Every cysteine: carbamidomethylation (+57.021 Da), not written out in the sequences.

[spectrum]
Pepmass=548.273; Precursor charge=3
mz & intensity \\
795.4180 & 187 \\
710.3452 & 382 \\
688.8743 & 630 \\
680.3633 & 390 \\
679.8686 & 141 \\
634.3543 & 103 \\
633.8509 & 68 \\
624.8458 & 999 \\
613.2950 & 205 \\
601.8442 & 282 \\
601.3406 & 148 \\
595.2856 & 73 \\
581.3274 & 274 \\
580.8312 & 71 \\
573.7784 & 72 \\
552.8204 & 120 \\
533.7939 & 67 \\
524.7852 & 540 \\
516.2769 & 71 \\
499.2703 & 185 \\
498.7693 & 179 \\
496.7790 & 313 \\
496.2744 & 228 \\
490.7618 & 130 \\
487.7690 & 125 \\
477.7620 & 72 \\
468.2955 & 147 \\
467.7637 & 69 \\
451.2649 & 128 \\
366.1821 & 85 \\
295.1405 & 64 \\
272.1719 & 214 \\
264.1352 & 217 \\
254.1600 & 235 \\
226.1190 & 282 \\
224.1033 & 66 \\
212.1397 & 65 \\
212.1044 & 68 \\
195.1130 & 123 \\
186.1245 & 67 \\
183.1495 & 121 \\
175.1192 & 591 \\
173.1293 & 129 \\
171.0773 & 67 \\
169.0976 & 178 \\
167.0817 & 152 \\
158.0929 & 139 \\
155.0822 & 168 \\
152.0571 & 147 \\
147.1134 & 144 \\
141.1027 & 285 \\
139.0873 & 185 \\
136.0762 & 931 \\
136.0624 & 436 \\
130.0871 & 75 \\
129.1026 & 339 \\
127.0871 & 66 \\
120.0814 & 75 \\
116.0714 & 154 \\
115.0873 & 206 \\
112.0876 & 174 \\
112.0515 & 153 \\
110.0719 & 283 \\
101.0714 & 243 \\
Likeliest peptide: APQSIPRPPS[Phospho]AQASR, 55%; alternatively APQSIPRPPSAQAS[Phospho]R, 35%
Assigned peaks (top candidate): 175.1192 (y1); 573.7784 (y10++); 169.0976 (b2); 158.0929 (y1-NH3); 795.4180 (y8-H3PO4); 524.7852 (y10-H3PO4++); 581.3274 (y11-H3PO4++); 624.8458 (y12-H3PO4++); 688.8743 (y13-H3PO4++); 366.1821 (b4-H2O); 141.1027 (a2); 101.0714 (immonium Q); 112.0876 (immonium R-NH3)

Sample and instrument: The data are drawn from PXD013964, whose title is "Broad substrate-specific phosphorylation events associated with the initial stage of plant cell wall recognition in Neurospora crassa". Sample species: Neurospora crassa. Experimental condition: strain: FGSC 2489; genotype: wild type; medium: Vogel's salts, pre-grown on 2% sucrose; treatment: D-galacturonic acid + L-rhamnose; dose: 1 mM each; time: 2 minute; extract: IMAC phosphopeptide enrichment. Tandem mass spectra were obtained on Q Exactive.